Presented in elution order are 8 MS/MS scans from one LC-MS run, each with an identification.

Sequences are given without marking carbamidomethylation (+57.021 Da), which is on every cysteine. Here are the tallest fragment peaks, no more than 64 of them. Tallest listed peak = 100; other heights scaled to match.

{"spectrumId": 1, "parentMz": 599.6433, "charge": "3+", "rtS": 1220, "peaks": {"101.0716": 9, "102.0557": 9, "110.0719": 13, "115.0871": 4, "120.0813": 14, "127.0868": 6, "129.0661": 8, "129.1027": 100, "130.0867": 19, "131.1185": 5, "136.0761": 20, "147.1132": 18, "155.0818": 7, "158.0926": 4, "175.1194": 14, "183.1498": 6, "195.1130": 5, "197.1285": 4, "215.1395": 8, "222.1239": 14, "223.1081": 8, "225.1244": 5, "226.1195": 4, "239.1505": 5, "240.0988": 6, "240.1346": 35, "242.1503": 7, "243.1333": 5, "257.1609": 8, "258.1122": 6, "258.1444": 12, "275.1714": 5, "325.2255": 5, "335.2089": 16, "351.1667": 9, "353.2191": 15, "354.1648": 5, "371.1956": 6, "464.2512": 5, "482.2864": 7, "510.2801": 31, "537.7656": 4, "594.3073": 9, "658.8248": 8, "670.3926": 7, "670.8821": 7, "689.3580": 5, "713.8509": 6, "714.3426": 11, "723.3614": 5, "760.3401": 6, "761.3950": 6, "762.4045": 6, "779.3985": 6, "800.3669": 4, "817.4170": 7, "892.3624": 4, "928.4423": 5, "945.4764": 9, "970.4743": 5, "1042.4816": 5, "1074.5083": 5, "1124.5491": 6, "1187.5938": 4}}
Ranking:
#1 (pyro)-QKLQELEQQREEQK: 0.99
Modified residues: cyclisation to pyroglutamate on the N-terminus; Calculated mass: 1795.9064 Da; Explained intensity: 57%; Bonds covered: 10 of 13; From protein: A-kinase anchor protein 17A (AKAP17A, Q02040); Protein positions: 276-289
Ions assigned:
- imm Q, 101.0716
- imm E, 102.0557
- y1-18, 129.1027
- y1-17, 130.0867
- y1, 147.1132
- b2-18, 222.1239
- b2-17, 223.1081
- b2, 240.1346
- y2-18, 257.1609
- y2-17, 258.1444
- y2, 275.1714
- a3, 325.2255
- b3-18, 335.2089
- b3, 353.2191
- int LQE, 371.1956
- b4-17, 464.2512
- y8^2+, 537.7656
- y9^2+, 594.3073
- y10^2+, 658.8248
- y5, 689.3580
- y11-18^2+, 713.8509
- y11-17^2+, 714.3426
- y12^2+, 779.3985
- y6, 817.4170
- y7-17, 928.4423
- y7, 945.4764
- y9, 1187.5938

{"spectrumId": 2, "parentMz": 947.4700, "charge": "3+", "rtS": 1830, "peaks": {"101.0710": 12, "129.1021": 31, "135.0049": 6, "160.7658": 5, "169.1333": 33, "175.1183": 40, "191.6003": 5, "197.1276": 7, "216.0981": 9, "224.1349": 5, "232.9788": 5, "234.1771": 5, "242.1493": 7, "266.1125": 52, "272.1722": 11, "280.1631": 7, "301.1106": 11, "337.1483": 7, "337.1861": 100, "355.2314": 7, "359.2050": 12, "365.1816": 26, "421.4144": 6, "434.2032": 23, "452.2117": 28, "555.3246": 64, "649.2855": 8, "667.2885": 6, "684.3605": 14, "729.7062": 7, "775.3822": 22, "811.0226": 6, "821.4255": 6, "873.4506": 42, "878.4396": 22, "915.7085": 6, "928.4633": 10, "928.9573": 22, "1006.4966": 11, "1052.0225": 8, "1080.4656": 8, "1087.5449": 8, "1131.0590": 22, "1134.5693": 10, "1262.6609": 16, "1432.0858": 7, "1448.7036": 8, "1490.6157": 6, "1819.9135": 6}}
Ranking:
#1 (pyro)-QGPVSQSATQQPVTADKQQGHEPVSPR: 0.99
Modified residues: cyclisation to pyroglutamate on the N-terminus; Calculated mass: 2839.3849 Da; Explained intensity: 80%; Bonds covered: 19 of 26; From protein: WW domain-containing adapter protein with coiled-coil (WAC, Q9BTA9); Protein positions: 487-513
Ions assigned:
- imm Q, 101.0710
- int PV-28, 169.1333
- y1, 175.1183
- int PV, 197.1276
- int SQ, 216.0981
- b3, 266.1125
- y2, 272.1722
- a4, 337.1861
- y3, 359.2050
- b4, 365.1816
- b5-18, 434.2032
- b5, 452.2117
- y5, 555.3246
- b7-18, 649.2855
- y6, 684.3605
- y14^2+, 775.3822
- y7, 821.4255
- y16^2+, 873.4506
- y8, 878.4396
- y17-18^2+, 928.4633
- y17-17^2+, 928.9573
- y9, 1006.4966
- y19^2+, 1052.0225
- y20^2+, 1087.5449
- y21^2+, 1131.0590
- y10, 1134.5693
- y11, 1262.6609
- y13, 1448.7036

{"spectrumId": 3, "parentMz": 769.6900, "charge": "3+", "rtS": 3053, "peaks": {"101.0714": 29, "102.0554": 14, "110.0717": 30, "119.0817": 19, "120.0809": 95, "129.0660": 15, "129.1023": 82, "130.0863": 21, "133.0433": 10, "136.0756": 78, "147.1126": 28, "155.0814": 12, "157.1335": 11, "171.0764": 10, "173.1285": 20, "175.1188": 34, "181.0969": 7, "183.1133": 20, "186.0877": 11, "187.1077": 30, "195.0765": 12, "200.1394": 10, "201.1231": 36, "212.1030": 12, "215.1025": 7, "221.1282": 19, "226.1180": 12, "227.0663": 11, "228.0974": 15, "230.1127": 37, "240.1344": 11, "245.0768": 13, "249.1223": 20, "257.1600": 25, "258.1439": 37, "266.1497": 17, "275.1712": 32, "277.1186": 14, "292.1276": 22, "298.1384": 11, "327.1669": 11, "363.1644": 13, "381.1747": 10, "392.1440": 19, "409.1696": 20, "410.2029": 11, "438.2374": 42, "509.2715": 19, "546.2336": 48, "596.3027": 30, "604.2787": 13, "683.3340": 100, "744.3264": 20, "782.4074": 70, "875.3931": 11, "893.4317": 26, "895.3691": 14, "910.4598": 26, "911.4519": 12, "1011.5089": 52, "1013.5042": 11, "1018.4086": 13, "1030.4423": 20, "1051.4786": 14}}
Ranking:
#1 (ac)-M(ox)DKNASTFEDVTQVSSAYQK: 0.90
Modified residues: acetylation on the N-terminus and oxidation on M1; Calculated mass: 2306.0373 Da; Explained intensity: 72%; Bonds covered: 9 of 19; From protein: Src substrate cortactin (CTTN, Q14247); Protein positions: 317-336
Ions assigned:
- imm Q, 101.0714
- imm E, 102.0554
- imm F, 120.0809
- y1-18, 129.1023
- y1-17, 130.0863
- imm Y, 136.0756
- y1, 147.1126
- int VT-28, 173.1285
- int VT-18, 183.1133
- int NA, 186.0877
- int VS, 187.1077
- int VT, 201.1231
- int TQ-18, 212.1030
- int DV, 215.1025
- int TF-28, 221.1282
- int ED-18, 227.0663
- int TQ, 230.1127
- int ED, 245.0768
- int TF, 249.1223
- y2-18, 257.1600
- y2-17, 258.1439
- y2, 275.1712
- int FE, 277.1186
- int YQ, 292.1276
- int AYQ, 363.1644
- int FED, 392.1440
- int SSAY, 409.1696
- y3, 438.2374
- y4, 509.2715
- y5, 596.3027
- y6, 683.3340
- y7, 782.4074
- y8-17, 893.4317
- y8, 910.4598
- y9, 1011.5089

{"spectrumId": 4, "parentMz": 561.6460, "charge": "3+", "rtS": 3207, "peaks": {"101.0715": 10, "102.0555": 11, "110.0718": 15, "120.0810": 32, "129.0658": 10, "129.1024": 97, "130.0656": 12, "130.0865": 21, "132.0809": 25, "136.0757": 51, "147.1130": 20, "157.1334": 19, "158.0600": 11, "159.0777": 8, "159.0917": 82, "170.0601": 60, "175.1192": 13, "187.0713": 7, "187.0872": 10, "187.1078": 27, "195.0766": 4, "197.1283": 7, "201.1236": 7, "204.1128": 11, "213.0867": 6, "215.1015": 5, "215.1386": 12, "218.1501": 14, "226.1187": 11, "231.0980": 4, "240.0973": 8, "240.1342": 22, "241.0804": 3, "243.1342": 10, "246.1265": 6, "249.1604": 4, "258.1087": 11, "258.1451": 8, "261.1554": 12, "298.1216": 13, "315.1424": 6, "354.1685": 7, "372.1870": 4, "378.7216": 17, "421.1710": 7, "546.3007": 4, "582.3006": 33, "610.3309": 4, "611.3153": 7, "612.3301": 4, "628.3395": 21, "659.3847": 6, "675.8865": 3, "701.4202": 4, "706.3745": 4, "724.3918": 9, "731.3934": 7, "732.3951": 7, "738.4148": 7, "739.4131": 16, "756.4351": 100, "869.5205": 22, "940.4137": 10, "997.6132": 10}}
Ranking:
#1 WQELEKLPLRENK: 0.99
Modified residues: none; Calculated mass: 1681.9152 Da; Explained intensity: 45%; Bonds covered: 8 of 12; From protein: TRIO and F-actin-binding protein (TRIOBP, Q9H2D6); Protein positions: 2030-2042
Ions assigned:
- imm Q, 101.0715
- imm E, 102.0555
- y1-18, 129.1024
- y1-17, 130.0865
- y1, 147.1130
- imm W, 159.0917
- y3-17^2+, 187.0872
- y2, 261.1554
- b2-17, 298.1216
- b2, 315.1424
- y3-18, 372.1870
- y6^2+, 378.7216
- y4, 546.3007
- int PLREN, 610.3309
- y5, 659.3847
- y11-18^2+, 675.8865
- y6-17, 739.4131
- y6, 756.4351
- y7, 869.5205
- y8, 997.6132

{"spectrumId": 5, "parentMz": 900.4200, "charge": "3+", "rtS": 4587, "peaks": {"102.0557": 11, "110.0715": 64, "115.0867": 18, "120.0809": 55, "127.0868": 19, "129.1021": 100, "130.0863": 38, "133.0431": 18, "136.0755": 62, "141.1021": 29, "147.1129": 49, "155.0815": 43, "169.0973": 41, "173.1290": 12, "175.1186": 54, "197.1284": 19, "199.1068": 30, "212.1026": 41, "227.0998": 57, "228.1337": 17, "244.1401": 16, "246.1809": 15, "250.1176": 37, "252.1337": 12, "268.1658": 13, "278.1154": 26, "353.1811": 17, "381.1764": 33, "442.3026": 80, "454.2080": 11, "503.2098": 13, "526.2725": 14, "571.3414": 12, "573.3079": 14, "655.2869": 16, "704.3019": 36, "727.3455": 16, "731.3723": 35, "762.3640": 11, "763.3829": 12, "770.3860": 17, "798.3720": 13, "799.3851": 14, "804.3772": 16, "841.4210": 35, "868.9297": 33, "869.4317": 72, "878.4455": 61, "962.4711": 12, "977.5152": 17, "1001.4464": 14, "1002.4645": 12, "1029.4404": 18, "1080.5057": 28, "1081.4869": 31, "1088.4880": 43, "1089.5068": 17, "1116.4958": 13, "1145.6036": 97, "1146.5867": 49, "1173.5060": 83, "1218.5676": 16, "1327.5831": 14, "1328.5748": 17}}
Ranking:
#1 SRPNASGGAACSGPGPEPAVFCEPVVK via the M+1 peak: 0.90
Modified residues: only the fixed ones; Calculated mass: 2697.2639 Da; Explained intensity: 64%; Bonds covered: 18 of 26; From protein: 2',5'-phosphodiesterase 12 (PDE12, Q6L8Q7); Protein positions: 98-124
Ions assigned:
- imm E, 102.0557
- imm F, 120.0809
- int GP-28, 127.0868
- y1-18, 129.1021
- y1-17, 130.0863
- imm C(cam), 133.0431
- int PA-28, 141.1021
- y1, 147.1129
- int GP, 155.0815
- int PA, 169.0973
- y3^2+, 173.1290
- int PV, 197.1284
- int PN, 212.1026
- b2, 244.1401
- y2, 246.1809
- int PGP, 252.1337
- int PAV, 268.1658
- int PGPE, 381.1764
- y4, 442.3026
- b5, 526.2725
- y5, 571.3414
- y10^2+, 573.3079
- b15-18^2+, 655.2869
- b16-17^2+, 704.3019
- b8, 727.3455
- y6, 731.3723
- y14^2+, 763.3829
- a9, 770.3860
- b9, 798.3720
- b10, 869.4317
- y7, 878.4455
- y8, 977.5152
- b11, 1029.4404
- a12, 1088.4880
- b12, 1116.4958
- y10, 1145.6036
- b13, 1173.5060
- b15, 1327.5831

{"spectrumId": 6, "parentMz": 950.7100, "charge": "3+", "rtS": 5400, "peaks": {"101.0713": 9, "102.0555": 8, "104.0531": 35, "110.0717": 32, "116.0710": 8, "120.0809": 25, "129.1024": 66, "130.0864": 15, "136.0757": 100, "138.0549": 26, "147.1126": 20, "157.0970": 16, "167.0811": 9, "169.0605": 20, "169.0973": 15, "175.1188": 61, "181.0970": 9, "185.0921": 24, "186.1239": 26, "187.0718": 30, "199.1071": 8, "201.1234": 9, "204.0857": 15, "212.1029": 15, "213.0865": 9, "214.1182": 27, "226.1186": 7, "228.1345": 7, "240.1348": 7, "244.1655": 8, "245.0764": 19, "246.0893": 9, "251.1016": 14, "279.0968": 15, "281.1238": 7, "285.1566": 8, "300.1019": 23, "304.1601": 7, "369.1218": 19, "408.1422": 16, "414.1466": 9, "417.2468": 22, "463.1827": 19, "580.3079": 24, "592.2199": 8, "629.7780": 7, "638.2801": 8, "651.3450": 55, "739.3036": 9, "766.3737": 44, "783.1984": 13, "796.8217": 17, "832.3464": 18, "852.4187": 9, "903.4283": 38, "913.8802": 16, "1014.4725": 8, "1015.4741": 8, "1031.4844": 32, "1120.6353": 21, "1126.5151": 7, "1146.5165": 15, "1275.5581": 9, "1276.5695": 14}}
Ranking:
#1 EGMNPSYDEYADSDEDQHDAYLER via the M+1 peak: 0.90
Modified residues: none; Calculated mass: 2848.1042 Da; Explained intensity: 68%; Bonds covered: 15 of 23; From protein: FACT complex subunit SSRP1 (SSRP1, Q08945); Protein positions: 432-455
Ions assigned:
- imm Q, 101.0713
- a1, 102.0555
- imm M, 104.0531
- imm H, 110.0717
- imm Y, 136.0757
- int PS-28, 157.0970
- int PS-18, 167.0811
- b2-18, 169.0605
- y1, 175.1188
- int PS, 185.0921
- b2, 187.0718
- int NP, 212.1029
- int DE, 245.0764
- int MN, 246.0893
- int SY, 251.1016
- int YD, 279.0968
- b3-18, 300.1019
- y2, 304.1601
- int YDE, 408.1422
- b4-18, 414.1466
- y3, 417.2468
- int PSYD, 463.1827
- y4, 580.3079
- int PSYDE, 592.2199
- y10-17^2+, 629.7780
- y10^2+, 638.2801
- y5, 651.3450
- y12^2+, 739.3036
- y6, 766.3737
- y13^2+, 796.8217
- y14^2+, 832.3464
- y7, 903.4283
- y15^2+, 913.8802
- y8-17, 1014.4725
- y8-17 M+1, 1015.4741
- y8, 1031.4844
- y9, 1146.5165
- y10, 1275.5581
- y10 M+1, 1276.5695

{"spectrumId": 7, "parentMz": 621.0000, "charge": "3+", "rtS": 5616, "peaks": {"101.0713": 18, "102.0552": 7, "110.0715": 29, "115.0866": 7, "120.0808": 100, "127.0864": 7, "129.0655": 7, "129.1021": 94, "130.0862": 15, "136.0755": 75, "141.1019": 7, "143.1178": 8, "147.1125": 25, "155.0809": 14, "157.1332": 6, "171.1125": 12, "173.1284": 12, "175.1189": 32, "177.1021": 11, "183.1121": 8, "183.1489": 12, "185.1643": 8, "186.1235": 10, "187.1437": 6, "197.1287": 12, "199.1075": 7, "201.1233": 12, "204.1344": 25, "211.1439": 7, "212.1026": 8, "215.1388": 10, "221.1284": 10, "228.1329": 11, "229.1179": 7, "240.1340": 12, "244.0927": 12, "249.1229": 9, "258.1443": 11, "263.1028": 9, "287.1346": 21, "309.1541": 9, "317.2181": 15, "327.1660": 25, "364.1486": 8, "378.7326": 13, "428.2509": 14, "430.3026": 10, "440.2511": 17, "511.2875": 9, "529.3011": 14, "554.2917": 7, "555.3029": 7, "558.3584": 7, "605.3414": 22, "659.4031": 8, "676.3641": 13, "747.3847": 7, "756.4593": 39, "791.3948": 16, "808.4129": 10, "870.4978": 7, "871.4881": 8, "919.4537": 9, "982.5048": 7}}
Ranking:
#1 KEAVTFDQANPTQILGK via the M+1 peak: 0.85
Modified residues: none; Calculated mass: 1858.9789 Da; Explained intensity: 54%; Bonds covered: 14 of 16; From protein: Phospholipase A-2-activating protein (PLAA, Q9Y263); Protein positions: 538-554
Ions assigned:
- imm Q, 101.0713
- imm E, 102.0552
- imm F, 120.0808
- y1-18, 129.1021
- y1-17, 130.0862
- y1, 147.1125
- y2-18, 186.1235
- y2, 204.1344
- b2-18, 240.1340
- b2, 258.1443
- int PTQ-18, 309.1541
- y3, 317.2181
- int PTQ, 327.1660
- int TFD, 364.1486
- y7^2+, 378.7326
- b4, 428.2509
- y4, 430.3026
- int PTQI, 440.2511
- b5-18, 511.2875
- b5, 529.3011
- y5, 558.3584
- y6, 659.4031
- b6, 676.3641
- y7, 756.4593
- b7, 791.3948
- y8, 870.4978
- b8, 919.4537

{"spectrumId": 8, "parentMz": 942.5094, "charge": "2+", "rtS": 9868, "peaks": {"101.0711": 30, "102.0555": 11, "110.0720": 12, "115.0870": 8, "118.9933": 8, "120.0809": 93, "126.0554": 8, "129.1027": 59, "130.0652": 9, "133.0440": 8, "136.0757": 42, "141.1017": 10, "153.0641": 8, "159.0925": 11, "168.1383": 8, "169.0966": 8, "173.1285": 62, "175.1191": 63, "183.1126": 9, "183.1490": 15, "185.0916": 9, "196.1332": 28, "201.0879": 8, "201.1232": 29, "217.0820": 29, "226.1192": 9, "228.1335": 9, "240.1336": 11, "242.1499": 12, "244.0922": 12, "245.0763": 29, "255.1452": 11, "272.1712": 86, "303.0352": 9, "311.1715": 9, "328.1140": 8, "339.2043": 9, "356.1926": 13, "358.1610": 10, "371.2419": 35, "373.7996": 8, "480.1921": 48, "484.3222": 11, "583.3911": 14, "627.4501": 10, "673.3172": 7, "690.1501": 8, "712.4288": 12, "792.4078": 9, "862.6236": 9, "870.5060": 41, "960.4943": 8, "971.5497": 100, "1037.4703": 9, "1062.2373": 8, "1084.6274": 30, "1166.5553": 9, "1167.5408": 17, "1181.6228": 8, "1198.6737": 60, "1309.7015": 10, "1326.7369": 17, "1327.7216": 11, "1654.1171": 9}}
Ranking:
#1 TVN(deam)ELQNLTSAEVIVPR: 0.90
#2 TVNELQ(deam)NLTSAEVIVPR: 0.05
Modified residues: deamidation on N3; Calculated mass: 1883.0000 Da; Explained intensity: 56%; Bonds covered: 12 of 16; From protein: Insulin-like growth factor 2 mRNA-binding protein 2 (IGF2BP2, Q9Y6M1); Protein positions: 531-547
Ions assigned, assuming the first:
- imm Q, 101.0711
- imm E, 102.0555
- a2, 173.1285
- y1, 175.1191
- b2-18, 183.1126
- int AE, 201.0879
- b2, 201.1232
- int N(deam)E-28, 217.0820
- int NL, 228.1335
- int LQ, 242.1499
- int N(deam)E, 245.0763
- y2-17, 255.1452
- y2, 272.1712
- int LQN, 356.1926
- int N(deam)EL, 358.1610
- y3, 371.2419
- y4, 484.3222
- y5, 583.3911
- y6, 712.4288
- y8, 870.5060
- y9, 971.5497
- y10, 1084.6274
- y11, 1198.6737
- y12-17, 1309.7015
- y12, 1326.7369

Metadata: Taxon: Homo sapiens. Sample details: strain: primary human umbilical vein endothelial cells (HUVEC); material: cells; extract: nuclear protein fraction; treatment: untreated control; method: Q Exactive, data-dependent label-free. The protein sample was treated with trypsin for digestion. The experiment used HCD for fragmentation.